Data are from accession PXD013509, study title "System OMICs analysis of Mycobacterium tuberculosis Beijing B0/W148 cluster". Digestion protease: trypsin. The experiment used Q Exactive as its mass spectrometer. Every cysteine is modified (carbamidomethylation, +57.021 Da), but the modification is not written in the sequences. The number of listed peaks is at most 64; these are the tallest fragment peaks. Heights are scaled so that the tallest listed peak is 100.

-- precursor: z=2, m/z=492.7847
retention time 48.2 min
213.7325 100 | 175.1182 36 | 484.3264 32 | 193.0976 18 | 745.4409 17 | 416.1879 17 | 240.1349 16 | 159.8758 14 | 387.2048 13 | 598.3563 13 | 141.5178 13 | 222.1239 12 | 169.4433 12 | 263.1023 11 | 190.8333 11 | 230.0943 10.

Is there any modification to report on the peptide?
Reportable modification: yes; cyclisation to pyroglutamate on the N-terminus.

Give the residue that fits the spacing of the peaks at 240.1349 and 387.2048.
Taking the difference yields 147.0699, in agreement with phenylalanine (F), residue mass 147.0684.

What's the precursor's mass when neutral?
Using (m/z − 1.00728) × 2, the mass is 983.555 Da.

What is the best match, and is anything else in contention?
- (pyro)-QKFNPLVR 99%

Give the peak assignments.
| m/z | ion |
|---|---|
| 175.1182 | y1 +R |
| 484.3264 | y4 +PLV |
| 745.4409 | y6 +FN |
| 240.1349 | b2 +(pyro)-QK |
| 387.2048 | b3 +F |
| 222.1239 | b2-H2O |

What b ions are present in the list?
b2 and b3.

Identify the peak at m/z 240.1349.
m/z 240.1349 is assigned as b2, that is, the first 2 residues (QK), charge 1+.